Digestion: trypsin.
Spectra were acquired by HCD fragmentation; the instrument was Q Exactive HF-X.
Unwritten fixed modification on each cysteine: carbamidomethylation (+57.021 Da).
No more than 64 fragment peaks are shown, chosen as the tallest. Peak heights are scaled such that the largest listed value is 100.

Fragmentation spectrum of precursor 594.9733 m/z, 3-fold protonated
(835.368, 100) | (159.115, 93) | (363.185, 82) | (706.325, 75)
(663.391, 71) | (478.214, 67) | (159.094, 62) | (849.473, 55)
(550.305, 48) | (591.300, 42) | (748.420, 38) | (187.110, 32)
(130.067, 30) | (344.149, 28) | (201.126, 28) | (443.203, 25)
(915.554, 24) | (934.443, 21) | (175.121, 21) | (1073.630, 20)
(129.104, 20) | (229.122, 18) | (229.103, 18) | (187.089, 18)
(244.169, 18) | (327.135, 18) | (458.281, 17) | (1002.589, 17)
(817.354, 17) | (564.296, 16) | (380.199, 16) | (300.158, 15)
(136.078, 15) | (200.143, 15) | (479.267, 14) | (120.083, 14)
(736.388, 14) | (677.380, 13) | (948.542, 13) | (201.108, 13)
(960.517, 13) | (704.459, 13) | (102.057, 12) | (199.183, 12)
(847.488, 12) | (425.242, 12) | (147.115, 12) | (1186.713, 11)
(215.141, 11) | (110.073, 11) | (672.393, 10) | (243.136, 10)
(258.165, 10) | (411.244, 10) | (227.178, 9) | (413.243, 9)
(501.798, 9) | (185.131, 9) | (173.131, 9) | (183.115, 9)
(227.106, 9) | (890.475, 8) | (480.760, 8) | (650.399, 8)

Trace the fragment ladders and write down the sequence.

At charge 3+, a precursor m/z of 594.9733 gives a neutral mass of 1781.898 Da.

y series, reading in from the C-terminus, initial value water plus a proton (19.018):
y1 175.121: +156.103 = R
y3 363.185: +188.064 = maybe G + M, or S + T; order not shown
y4 478.214: +115.029 = D
y5 591.300: +113.086 = L/I
y6 706.325: +115.025 = D
y7 835.368: +129.043 = E
y8 934.443: +99.075 = V
Mass difference, last y ion to MH+: 848.46 = residues left unassigned

The b ions, taken from the N-terminus, build up from a proton (1.007):
b2 243.136: +242.129 = maybe E + L/I, or K + N; order not shown
b3 380.199: +137.063 = H
b4 479.267: +99.068 = V
b5 550.305: +71.038 = A
b6 663.391: +113.086 = L/I
b7 849.473: +186.082 = W
b8 948.542: +99.069 = V

These singly charged ions give only part of the sequence: (242.129 Da)HVALWVEDLD(188.064 Da)R. I and L are not distinguished.

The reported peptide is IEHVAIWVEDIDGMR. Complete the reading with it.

The gap of 242.129 is IE, calculated 242.127.
The gap of 188.064 is GM, calculated 188.062.
Total: 1781.877 Da calculated, 1781.898 Da from the precursor.

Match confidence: 99%
Ion assignments:
Imm-E 102.057
Imm-H 110.073
Imm-W 159.094
y1 175.121
int AI 185.131
int VE-CO 201.126
a2 215.141
int VE 229.122
b2 243.136
int VED 344.149
y3 363.185
b3 380.199
b7 2+ 425.242
y4 478.214
b4 479.267
b5 550.305
y5 591.300
b6 663.391
y6 706.325
y7-H2O 817.354
y7 835.368
b7 849.473
y8 934.443
b8 948.542